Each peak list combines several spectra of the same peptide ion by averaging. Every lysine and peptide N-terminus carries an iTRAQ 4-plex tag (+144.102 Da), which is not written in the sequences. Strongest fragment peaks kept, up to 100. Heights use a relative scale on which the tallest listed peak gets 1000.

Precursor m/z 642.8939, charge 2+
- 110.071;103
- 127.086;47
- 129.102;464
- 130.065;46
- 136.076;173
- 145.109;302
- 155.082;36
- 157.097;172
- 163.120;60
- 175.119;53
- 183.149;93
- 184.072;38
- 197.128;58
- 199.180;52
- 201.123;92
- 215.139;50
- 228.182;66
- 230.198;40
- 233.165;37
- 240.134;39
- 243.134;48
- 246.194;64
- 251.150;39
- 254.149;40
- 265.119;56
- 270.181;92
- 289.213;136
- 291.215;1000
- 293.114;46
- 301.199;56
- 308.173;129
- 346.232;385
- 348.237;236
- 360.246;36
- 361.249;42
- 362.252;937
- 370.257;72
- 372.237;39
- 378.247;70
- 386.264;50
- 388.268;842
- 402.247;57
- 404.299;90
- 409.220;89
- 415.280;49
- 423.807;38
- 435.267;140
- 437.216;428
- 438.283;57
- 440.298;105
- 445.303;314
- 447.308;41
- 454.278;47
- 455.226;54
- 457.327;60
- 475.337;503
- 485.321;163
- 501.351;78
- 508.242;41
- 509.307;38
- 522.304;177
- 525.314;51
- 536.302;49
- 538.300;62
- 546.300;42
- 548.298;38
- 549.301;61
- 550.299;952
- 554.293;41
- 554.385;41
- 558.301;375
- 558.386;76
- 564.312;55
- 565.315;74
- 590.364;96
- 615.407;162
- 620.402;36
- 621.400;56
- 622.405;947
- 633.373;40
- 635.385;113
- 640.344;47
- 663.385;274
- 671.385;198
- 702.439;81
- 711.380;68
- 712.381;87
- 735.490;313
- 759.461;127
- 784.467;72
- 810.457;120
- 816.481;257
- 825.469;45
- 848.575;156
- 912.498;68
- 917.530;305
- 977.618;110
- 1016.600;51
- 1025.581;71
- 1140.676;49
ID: YELIFIAK (0.99)
Modified residues: only the fixed ones; Explained intensity: 46%; Bonds covered: 7 of 7; Residues the ladder does not order: none
Annotated peaks: y1 at 291.215, y2 at 362.252, y3 at 475.337, y4 at 622.405, y5 at 735.490, y6 at 848.575, y7 at 977.618, b1 at 308.173, b2 at 437.216, b3 at 550.299, b4 at 663.385, b5 at 810.457, y3-H2O at 457.327, a2 at 409.220, a3 at 522.304, a4 at 635.385, internal EL-CO at 215.139, internal EL at 243.134, immonium Y at 136.076, tag ion at 145.109

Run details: The biological source of the sample is Plasmodium falciparum. Ions fragmented via HCD.